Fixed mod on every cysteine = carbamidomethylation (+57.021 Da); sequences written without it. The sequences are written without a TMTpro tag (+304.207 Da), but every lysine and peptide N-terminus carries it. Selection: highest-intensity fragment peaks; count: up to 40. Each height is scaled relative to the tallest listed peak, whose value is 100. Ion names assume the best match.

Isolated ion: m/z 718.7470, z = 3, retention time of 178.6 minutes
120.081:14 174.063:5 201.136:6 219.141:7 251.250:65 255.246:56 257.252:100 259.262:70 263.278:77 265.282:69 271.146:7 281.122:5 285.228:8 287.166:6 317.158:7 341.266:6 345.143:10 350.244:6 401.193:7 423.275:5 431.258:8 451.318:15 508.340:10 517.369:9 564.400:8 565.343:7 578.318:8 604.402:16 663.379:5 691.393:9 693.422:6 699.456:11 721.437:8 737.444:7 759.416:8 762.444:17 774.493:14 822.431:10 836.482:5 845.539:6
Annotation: {"451.318": "y_1", "508.340": "y_2", "663.379": "b_4", "762.444": "b_5", "604.402": "y_3-NH3", "737.444": "y_12-H2O++"}
Proposed sequence: AMGVVVATGVNTEIGK
Estimated confidence: 0.90
PTMs: only the fixed ones
Share of listed intensity explained: 10%
Observed mass: 2153.219 Da

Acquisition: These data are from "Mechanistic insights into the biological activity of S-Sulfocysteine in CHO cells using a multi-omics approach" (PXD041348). The sample is from Cricetulus griseus. Sample details: run type: fraction series; strain: CHO-K1 GS; material: cells; extract: tryptic peptides, high pH reversed-phase fraction; fraction: fraction 3. Digest: trypsin. Measured on timsTOF Pro.